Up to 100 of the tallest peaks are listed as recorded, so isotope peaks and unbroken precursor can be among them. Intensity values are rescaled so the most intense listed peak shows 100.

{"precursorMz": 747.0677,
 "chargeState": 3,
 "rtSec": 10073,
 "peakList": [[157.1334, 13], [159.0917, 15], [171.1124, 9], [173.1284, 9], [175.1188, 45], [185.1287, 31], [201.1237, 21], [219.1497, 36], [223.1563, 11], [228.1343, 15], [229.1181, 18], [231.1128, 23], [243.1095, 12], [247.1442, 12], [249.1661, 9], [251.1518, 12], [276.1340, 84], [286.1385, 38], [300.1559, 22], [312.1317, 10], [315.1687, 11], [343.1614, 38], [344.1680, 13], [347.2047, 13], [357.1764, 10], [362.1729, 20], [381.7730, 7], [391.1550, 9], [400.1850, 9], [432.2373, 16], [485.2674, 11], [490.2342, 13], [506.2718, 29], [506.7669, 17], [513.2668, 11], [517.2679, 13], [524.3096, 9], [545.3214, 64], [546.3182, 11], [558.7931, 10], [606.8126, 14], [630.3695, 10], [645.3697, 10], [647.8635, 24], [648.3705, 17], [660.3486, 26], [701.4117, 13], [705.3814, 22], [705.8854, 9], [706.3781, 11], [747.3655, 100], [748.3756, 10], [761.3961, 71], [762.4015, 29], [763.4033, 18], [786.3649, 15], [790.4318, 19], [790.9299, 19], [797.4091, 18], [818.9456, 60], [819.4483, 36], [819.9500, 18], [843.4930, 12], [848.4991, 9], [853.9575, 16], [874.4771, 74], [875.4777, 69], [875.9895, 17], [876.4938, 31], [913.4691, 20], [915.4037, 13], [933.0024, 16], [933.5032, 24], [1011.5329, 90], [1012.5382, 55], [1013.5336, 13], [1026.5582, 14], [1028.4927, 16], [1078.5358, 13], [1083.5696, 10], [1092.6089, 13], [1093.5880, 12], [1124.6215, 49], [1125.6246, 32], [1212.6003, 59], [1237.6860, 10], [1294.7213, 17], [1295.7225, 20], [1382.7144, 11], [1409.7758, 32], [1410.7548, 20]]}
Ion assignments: 175.1188 y1 +R; 432.2373 y3 +AW; 545.3214 y4 +L; 660.3486 y5 +D; 761.3961 y6 +T; 874.4771 y7 +I; 1011.5329 y8 +H; 506.2718 y8^2+; 1124.6215 y9 +L; 1294.7213 y11 +GL; 647.8635 y11^2+; 1409.7758 y12 +D; 705.3814 y12^2+; 818.9456 y15^2+ +GGI; 933.0024 y17^2+ +DL; 276.1340 b3 +GAF; 490.2342 b5 +VD; 790.4318 b16^2+; 157.1334 LA-CO internal; 171.1124 LG internal; 185.1287 LA internal; 201.1237 DL-CO internal; 219.1497 FV-CO internal; 223.1563 LH-CO internal; 228.1343 LGG internal; 229.1181 DL internal; 247.1442 FV internal; 251.1518 LH internal; 286.1385 DLG internal; 300.1559 DLA internal; 343.1614 DLGG internal; 362.1729 FVD internal; 159.0917 W immonium; 344.1680 DLGG internal 13C; 648.3705 y11^2+ 13C; 705.8854 y12^2+ 13C; 762.4015 y6 13C; 763.4033 y6 13C2; 790.9299 b16^2+ 13C; 819.4483 y15^2+ 13C; 819.9500 y15^2+ 13C2; 875.4777 y7 13C; 933.5032 y17^2+ 13C; 1012.5382 y8 13C; 1013.5336 y8 13C2; 1125.6246 y9 13C; 1295.7225 y11 13C
Ranked matches:
  GAFVDLGGIDGLLHITDLAWR (99%)
Calculated monoisotopic mass: 2238.1797 Da
Precursor mass error: +0.7 ppm
Intensity explained: 67%
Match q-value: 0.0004
From protein: 30S ribosomal protein S1 (rpsA, Q1LQG8)
Organism: Cupriavidus metallidurans
Specificity: one end was not made by the enzyme
Residues whose order the peaks leave open: G1-F3, G7-I9, G11-L12, A19-W20

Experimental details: Organism: Cupriavidus metallidurans CH34. Sample details: medium: Tris-buffered mineral salt medium with sodium gluconate. Proteolysis: trypsin. Acquisition details: instrument Orbitrap Exploris 480, fragmentation HCD.